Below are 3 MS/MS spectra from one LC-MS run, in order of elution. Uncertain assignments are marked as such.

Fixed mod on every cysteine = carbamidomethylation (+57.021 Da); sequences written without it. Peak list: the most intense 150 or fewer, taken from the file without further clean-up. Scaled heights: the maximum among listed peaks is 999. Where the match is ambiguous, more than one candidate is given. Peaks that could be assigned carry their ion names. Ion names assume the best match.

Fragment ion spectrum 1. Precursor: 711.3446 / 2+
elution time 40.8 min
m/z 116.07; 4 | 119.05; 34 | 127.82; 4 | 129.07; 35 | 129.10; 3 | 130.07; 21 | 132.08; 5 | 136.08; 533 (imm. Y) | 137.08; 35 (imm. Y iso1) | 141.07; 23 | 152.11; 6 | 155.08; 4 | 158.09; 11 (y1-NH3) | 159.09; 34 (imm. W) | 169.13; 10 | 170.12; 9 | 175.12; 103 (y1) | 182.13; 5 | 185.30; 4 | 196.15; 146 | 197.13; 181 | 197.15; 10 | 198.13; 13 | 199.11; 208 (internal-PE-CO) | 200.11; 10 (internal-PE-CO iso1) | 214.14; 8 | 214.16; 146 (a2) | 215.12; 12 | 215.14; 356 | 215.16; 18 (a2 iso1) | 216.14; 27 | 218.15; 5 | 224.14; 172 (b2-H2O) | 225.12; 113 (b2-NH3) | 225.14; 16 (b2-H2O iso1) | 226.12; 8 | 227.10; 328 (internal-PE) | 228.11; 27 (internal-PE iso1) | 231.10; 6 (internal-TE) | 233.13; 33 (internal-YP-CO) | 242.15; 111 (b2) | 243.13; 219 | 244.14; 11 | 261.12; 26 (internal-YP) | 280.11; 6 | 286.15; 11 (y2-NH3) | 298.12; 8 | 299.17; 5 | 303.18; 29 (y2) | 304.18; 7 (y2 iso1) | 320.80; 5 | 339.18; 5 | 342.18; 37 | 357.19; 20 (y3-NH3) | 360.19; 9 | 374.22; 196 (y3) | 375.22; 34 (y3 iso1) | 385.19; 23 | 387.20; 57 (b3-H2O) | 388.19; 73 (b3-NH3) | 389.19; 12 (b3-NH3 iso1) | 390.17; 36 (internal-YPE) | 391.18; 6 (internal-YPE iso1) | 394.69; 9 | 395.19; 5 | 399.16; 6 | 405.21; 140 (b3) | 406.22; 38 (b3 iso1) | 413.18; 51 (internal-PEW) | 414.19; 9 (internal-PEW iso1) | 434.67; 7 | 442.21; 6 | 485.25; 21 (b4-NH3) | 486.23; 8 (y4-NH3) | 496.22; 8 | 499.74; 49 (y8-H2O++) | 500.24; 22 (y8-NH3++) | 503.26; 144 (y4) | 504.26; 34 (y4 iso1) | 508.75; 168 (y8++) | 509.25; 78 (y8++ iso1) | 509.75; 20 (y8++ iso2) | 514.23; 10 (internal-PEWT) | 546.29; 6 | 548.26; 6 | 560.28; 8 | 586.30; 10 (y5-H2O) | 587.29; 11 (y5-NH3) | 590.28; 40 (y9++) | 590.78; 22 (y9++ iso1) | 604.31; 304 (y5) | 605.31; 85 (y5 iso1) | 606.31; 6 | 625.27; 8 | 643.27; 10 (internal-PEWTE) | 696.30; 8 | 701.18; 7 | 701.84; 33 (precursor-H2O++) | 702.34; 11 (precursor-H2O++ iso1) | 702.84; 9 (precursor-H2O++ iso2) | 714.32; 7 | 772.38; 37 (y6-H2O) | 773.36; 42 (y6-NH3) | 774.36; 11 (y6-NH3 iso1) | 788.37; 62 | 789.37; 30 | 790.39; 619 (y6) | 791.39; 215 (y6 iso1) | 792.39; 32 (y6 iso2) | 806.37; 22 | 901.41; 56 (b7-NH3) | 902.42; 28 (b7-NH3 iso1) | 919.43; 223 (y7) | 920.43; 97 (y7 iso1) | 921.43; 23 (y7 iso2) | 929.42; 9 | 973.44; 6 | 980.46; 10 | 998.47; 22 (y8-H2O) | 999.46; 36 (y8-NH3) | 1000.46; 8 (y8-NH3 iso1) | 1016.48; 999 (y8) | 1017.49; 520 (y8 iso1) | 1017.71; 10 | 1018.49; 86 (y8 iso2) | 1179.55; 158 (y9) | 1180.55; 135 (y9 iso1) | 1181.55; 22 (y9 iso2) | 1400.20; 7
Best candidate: QLYPEWTEAQR with an M+1 precursor, probability 90%
Mods: none
Calculated mass: 1419.6783 Da
Bond coverage: 9 of 10
Organism: Homo sapiens
Order not fixed by the main ion series: Q1-L2

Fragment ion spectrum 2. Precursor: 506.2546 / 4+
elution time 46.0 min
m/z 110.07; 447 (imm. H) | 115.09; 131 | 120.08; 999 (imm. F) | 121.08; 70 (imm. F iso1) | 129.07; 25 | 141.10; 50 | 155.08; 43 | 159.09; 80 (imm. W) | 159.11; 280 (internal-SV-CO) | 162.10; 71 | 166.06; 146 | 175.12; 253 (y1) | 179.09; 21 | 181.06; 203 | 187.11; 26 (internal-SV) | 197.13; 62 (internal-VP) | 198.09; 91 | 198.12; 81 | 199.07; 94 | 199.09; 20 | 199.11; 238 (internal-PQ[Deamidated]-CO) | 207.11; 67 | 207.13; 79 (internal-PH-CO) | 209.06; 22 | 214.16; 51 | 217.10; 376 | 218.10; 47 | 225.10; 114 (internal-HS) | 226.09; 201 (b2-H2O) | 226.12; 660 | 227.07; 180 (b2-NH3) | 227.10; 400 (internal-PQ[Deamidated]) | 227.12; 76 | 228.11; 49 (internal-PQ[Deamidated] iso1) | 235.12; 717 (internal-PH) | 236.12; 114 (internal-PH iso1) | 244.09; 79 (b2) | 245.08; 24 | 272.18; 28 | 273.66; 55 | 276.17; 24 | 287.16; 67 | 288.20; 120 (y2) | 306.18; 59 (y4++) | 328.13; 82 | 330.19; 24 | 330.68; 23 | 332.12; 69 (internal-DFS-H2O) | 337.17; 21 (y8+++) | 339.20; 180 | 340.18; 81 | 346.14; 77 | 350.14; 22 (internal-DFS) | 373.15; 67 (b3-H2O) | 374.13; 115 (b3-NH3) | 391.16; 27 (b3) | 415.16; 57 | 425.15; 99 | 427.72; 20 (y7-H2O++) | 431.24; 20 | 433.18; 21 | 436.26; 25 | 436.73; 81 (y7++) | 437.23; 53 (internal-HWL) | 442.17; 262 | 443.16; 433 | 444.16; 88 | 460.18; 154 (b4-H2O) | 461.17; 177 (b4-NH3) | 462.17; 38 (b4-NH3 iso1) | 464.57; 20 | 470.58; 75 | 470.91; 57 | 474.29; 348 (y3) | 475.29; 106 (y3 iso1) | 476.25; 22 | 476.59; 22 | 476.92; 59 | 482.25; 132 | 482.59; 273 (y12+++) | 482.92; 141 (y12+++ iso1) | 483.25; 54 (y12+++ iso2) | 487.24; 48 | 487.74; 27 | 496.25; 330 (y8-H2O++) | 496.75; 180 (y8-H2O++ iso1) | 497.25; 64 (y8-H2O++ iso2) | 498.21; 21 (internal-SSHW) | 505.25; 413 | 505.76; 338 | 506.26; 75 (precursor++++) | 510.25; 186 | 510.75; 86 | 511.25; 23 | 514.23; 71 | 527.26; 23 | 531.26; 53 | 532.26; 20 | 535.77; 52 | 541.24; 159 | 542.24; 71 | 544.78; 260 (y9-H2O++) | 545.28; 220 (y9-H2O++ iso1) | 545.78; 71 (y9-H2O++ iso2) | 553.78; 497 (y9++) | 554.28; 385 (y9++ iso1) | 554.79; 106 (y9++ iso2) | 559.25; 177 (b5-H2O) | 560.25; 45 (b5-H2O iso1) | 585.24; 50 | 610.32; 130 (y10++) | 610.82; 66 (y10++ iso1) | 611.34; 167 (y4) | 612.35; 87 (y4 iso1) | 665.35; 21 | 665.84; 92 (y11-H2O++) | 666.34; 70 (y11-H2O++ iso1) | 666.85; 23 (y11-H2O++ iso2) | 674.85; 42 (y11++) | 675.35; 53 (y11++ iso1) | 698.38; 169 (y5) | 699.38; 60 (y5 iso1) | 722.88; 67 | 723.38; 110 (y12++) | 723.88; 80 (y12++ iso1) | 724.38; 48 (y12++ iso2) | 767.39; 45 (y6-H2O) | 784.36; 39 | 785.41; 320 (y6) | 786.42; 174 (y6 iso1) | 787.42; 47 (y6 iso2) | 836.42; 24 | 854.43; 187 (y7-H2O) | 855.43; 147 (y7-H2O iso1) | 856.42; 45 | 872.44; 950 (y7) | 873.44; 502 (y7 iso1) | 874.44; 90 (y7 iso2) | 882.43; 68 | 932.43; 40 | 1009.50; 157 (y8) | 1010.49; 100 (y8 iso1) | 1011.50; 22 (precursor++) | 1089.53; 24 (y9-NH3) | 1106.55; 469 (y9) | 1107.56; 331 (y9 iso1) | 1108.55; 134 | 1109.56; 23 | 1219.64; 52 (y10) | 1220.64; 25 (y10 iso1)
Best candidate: QDFSVPQ[Deamidated]LPHSSSHWLR, probability 55%; or QDFSVPQLPHSSSHWLR with an M+1 precursor, probability 40%
Organism: Homo sapiens

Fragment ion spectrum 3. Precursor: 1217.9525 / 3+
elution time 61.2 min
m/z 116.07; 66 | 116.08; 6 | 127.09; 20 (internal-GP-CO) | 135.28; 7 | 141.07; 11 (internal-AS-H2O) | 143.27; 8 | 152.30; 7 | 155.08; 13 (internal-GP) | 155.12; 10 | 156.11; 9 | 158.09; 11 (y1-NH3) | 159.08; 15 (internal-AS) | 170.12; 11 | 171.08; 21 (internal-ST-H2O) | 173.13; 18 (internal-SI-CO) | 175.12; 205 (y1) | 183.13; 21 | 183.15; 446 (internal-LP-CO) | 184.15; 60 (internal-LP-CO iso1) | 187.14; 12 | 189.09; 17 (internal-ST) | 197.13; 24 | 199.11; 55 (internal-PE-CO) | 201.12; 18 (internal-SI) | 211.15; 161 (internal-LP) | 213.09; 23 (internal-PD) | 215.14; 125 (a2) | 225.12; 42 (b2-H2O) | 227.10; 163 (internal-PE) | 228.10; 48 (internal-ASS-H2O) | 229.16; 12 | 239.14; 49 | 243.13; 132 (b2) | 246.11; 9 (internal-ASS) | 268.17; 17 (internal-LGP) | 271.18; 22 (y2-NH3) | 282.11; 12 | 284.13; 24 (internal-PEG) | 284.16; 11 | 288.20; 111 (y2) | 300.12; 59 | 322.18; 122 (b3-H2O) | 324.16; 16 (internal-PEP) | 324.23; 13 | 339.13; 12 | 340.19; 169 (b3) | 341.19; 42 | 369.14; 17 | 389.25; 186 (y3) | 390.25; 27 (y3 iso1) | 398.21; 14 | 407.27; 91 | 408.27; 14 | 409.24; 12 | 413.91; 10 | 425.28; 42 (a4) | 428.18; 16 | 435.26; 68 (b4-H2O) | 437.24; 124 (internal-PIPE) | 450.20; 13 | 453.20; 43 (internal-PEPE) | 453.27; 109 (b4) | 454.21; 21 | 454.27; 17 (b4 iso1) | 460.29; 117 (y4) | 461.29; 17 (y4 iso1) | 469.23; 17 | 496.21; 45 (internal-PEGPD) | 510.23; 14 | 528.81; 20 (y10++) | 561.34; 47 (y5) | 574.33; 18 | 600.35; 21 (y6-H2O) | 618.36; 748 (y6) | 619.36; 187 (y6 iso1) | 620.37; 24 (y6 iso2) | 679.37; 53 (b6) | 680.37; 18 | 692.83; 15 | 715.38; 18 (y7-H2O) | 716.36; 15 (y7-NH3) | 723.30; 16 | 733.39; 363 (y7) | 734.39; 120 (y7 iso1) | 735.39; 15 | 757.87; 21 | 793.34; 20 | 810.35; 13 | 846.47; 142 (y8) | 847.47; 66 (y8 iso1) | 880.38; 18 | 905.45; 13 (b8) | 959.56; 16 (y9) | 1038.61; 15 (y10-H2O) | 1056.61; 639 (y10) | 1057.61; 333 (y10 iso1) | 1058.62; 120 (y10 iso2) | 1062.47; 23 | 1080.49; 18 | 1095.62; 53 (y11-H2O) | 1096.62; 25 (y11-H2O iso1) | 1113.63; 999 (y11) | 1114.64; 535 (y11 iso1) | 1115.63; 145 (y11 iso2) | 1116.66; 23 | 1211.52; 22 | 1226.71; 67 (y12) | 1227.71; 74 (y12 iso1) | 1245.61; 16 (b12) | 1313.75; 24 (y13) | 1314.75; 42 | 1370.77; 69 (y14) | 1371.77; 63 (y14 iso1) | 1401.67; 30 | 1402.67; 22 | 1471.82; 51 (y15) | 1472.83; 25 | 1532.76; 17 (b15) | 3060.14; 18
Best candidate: ELPIPEPEGPDASSIMSTESITGSLGPLLDGTATLR, probability 99%
Mods: none
Calculated mass: 3650.8237 Da
Precursor error: +3.3 ppm
Bond coverage: 22 of 35
Organism: Homo sapiens
Order not fixed by the main ion series: E1-L2, P5-E6, P7-E8, G9-A12, S13-I15, M16-I21

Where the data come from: Sample: Homo sapiens. The protease used was trypsin. Fragmentation technique: HCD.